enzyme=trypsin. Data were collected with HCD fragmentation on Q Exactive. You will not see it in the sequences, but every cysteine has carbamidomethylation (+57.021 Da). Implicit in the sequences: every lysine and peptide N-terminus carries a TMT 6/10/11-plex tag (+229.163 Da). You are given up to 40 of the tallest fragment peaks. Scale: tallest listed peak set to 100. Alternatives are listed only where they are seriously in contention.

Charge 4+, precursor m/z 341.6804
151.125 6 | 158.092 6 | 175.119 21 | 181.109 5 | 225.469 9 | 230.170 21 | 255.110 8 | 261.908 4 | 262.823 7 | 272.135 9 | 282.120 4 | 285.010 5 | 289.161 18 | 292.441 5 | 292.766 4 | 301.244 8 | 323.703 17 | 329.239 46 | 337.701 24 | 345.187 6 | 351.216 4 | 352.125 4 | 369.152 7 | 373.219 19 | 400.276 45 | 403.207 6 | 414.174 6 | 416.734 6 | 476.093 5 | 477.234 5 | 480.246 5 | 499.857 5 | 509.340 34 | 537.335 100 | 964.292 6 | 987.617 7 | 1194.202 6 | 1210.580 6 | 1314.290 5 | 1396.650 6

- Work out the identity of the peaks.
  - 158.09: y1-NH3+
- 175.12: y1+
- 225.47: b4+++
- 230.17: whole tag
- 272.14: y2-NH3+
- 289.16: y2+
- 301.24: a1+
- 329.24: b1+
- 337.70: b4++
- 373.22: b5++
- 400.28: b2+
- 403.21: y3+
- 416.73: b6++
- 509.34: a3+
- 537.34: b3+

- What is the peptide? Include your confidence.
  #1 VAHHASENNR | 99%

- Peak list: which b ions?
  b1, b2, b3, b4, b5 and b6.

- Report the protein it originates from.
  Adenosine kinase (ADK, P55263), residues 199 to 208.

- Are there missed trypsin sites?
  No missed sites.

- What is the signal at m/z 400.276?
  The signal at m/z 400.276 is annotated b2+: the first 2 residues (VA), charge 1+.